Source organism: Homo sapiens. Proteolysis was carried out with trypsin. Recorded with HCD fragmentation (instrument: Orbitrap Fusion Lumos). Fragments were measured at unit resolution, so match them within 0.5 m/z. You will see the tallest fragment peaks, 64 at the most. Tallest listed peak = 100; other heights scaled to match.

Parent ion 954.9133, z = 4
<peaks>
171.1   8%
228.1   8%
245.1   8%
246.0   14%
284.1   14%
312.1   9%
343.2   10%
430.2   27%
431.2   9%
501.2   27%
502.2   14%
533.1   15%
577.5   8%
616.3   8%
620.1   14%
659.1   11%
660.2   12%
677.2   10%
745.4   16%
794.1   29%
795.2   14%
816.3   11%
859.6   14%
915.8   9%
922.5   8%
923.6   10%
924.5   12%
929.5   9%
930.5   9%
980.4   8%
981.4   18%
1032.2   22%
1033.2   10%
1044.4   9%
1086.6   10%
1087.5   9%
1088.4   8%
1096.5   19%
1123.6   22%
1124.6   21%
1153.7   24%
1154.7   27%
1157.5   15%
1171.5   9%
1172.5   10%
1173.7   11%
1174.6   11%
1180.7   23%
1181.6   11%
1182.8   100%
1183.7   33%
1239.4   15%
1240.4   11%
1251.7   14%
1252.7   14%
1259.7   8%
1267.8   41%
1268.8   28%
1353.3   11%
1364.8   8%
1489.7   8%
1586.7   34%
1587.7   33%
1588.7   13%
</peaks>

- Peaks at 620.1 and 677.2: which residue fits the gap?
  The gap amounts to 57.1; the matching residue is glycine (G) at residue mass 57.0.

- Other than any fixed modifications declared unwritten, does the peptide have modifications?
  The answer is yes: acetylation on the N-terminus.

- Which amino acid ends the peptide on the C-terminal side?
  K = lysine.

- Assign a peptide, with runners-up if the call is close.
  [Acetyl]-MMNNSGYSDAGLGLGDETDEMPSTEKDLAEDAPWK
ID confidence: 99%

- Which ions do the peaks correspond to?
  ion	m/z
y3	430.2
y4	501.2
y5	616.3
y6	745.4
y7	816.3
y8	929.5
y9	1044.4
y10	1172.5
y13	1489.7
y14	1586.7
y14^2	794.1
y15^2	859.6
y17^2	981.4
y18^2	1032.2
y19^2	1096.5
y21^2	1182.8
y22^2	1239.4
y23^2	1267.8
y33^3	1171.5
b4	533.1
b5	620.1
b6	677.2
b6-18	659.1
b6-17	660.2
y3+i	431.2
y14+i	1587.7

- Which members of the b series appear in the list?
  b4, b5 and b6.

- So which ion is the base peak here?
  What appears at m/z 1182.8 is y21^2, namely the last 21 residues (GDETDEMPSTEKDLAEDAPWK), charge 2+.

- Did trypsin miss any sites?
  1: after K26.